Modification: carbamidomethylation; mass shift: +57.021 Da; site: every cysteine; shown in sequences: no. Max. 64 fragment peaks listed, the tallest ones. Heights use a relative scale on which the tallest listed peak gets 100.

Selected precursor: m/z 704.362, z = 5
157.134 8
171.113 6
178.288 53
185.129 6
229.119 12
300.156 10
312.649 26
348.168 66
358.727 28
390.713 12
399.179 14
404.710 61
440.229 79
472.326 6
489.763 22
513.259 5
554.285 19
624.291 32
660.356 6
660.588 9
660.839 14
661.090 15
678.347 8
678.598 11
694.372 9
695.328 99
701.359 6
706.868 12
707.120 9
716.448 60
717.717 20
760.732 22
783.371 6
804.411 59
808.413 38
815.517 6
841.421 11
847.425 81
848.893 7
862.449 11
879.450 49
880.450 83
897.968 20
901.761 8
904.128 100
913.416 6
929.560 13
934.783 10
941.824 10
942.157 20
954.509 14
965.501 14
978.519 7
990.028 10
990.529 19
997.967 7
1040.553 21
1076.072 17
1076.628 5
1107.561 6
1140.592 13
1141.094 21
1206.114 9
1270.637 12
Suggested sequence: HNFPQAIAVEMEATAIAHVCHNFNVPFVVVR
How sure: very strong
Mods: only the fixed ones | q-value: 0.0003 | Source protein: 5'-methylthioadenosine/S-adenosylhomocysteine nucleosidase (mtnN, P0AF14) | Position in protein: 163-193 | Taxon: Escherichia coli
Peak annotations:
157.134 8 int. AI-CO
171.113 6 int. AV
178.288 53 ?
185.129 6 int. AI
229.119 12 int. VE
300.156 10 int. AVE
312.649 26 b5++
348.168 66 b6++
358.727 28 y6++
390.713 12 ?
399.179 14 b3
404.710 61 b7++
440.229 79 b8++
472.326 6 y4
489.763 22 b9++
513.259 5 ?
554.285 19 b10++
624.291 32 b5
660.356 6 y17+++
660.588 9 ?
660.839 14 ?
661.090 15 ?
678.347 8 ?
678.598 11 ?
694.372 9 ?
695.328 99 b6
701.359 6 ?
706.868 12 ?
707.120 9 ?
716.448 60 y6
717.717 20 y19+++
760.732 22 y20+++
783.371 6 ?
804.411 59 y21+++
808.413 38 b7
815.517 6 y7
841.421 11 ?
847.425 81 y22+++
848.893 7 ?
862.449 11 y14++
879.450 49 b8
880.450 83 y23+++
897.968 20 y15++
901.761 8 b24+++
904.128 100 y24+++
913.416 6 ?
929.560 13 y8
934.783 10 b25+++
941.824 10 y25+++
942.157 20 y25+++ M+1
954.509 14 y16++
965.501 14 y26+++
978.519 7 b9
990.028 10 y17++
990.529 19 y17++ M+1
997.967 7 ?
1040.553 21 y18++
1076.072 17 y19++
1076.628 5 y9
1107.561 6 b10
1140.592 13 y20++
1141.094 21 y20++ M+1
1206.114 9 y21++
1270.637 12 y22++

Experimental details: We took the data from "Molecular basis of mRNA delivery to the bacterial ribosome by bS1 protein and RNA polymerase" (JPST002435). Organism of origin: Escherichia coli. The proteins underwent trypsin digestion. Tandem mass spectra were obtained on Orbitrap Fusion Lumos by means of HCD fragmentation.